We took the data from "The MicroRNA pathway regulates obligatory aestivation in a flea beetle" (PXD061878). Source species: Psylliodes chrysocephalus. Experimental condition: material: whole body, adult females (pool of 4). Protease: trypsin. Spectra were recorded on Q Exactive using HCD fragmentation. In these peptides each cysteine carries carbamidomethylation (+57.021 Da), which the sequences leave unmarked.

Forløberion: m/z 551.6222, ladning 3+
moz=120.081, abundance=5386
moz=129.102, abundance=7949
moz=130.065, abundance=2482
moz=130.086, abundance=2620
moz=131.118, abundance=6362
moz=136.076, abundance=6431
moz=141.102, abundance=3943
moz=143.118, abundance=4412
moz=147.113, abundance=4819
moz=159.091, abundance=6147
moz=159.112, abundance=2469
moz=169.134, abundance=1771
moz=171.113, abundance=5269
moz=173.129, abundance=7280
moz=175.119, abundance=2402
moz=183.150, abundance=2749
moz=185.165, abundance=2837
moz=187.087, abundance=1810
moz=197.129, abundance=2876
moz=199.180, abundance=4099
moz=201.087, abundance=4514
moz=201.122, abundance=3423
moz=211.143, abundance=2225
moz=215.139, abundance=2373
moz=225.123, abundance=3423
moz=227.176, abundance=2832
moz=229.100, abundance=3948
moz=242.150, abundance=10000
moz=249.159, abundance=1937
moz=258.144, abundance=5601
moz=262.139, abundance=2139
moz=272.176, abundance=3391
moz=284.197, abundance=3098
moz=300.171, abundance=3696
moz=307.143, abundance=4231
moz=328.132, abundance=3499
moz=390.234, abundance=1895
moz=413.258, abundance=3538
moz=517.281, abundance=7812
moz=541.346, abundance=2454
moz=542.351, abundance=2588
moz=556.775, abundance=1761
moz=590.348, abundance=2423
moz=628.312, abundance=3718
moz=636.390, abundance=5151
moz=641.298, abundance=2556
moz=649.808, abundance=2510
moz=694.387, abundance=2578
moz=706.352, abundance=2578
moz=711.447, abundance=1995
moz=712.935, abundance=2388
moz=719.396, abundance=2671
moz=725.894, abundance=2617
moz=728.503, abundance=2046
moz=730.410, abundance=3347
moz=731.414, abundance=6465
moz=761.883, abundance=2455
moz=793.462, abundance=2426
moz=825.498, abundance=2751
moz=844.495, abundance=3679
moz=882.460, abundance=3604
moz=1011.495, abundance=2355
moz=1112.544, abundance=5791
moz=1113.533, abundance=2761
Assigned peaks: 147.11 = y1 +K | 262.14 = y2 +D | 390.23 = y3 +K | 590.35 = y5 +SL | 719.40 = y6 +E | 882.46 = y7 +Y | 1011.50 = y8 +E | 1112.54 = y9 +T | 556.78 = y9++ | 649.81 = y10++ +W | 706.35 = y11++ +L | 242.15 = b2 +LQ | 129.10 = y1-H2O | 130.09 = y1-NH3 | 641.30 = y10-NH3++ | 761.88 = y12-NH3++ | 225.12 = b2-NH3 | 136.08 = imm(Y) | 159.09 = imm(W)
Proposed sequence: LQLWTEYESLKDK
ID confidence: 99%
Calculated mass: 1651.8457 Da
Precursor mass error: -0.6 ppm
Share of listed intensity explained: 32%
Bond coverage: 10 of 12
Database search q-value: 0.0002
Protein's organism: Psylliodes chrysocephalus
Observed mass: 1651.845 Da
Stretches of unproven order: L1-Q2, S9-L10